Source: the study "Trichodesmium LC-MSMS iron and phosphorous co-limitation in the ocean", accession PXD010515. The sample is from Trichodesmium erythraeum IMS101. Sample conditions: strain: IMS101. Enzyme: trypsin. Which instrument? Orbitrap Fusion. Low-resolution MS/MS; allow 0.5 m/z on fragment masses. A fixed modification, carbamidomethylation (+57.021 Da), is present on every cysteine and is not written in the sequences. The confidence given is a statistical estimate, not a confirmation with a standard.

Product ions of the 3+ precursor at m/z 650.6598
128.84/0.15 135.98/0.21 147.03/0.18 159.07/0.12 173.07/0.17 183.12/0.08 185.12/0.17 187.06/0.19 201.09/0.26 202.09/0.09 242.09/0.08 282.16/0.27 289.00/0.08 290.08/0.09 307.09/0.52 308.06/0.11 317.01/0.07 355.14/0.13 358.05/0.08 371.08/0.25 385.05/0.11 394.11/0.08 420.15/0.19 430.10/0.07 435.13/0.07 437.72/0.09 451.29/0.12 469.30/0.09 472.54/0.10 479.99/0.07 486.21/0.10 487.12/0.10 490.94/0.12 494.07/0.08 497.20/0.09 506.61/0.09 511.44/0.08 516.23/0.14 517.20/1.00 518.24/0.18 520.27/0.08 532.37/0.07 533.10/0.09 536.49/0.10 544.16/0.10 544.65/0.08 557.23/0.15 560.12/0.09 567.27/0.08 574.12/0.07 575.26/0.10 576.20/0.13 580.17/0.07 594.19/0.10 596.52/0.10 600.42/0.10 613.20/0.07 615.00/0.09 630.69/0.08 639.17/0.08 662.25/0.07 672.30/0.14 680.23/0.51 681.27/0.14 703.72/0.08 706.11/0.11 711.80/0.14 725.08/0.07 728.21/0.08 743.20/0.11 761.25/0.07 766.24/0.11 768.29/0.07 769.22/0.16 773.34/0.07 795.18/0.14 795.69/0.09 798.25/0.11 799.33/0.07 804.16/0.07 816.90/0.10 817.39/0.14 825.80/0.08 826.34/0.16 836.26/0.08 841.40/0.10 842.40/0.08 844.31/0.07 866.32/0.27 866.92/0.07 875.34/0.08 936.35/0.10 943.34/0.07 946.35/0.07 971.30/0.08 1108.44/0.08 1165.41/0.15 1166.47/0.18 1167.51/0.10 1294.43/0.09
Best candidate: ISVIDKEGNQADYPLCK
Conf.: 99%
Alternative assignments: n/a
Modified residues: only the fixed ones
Taxon: Trichodesmium erythraeum
Precursor neutral mass: 1948.958 Da
Fragment matches:
ion	m/z
y_1 +K	147.03
y_2 +C	307.09
y_3 +L	420.15
y_4 +P	517.20
y_5 +Y	680.23
y_6 +D	795.18
y_7 +A	866.32
y_9 +NQ	1108.44
y_10 +G	1165.41
y_11 +E	1294.43
y_12^2+ +K	711.80
y_13^2+ +D	769.22
y_14^2+ +I	826.34
y_15^2+ +V	875.34
b_2 +IS	201.09
y_2-17	290.08
y_5-18	662.25
b_2-18	183.12
b_7-17	768.29
a_2	173.07
Y immonium	135.98
y_4 isotope	518.24
y_5 isotope	681.27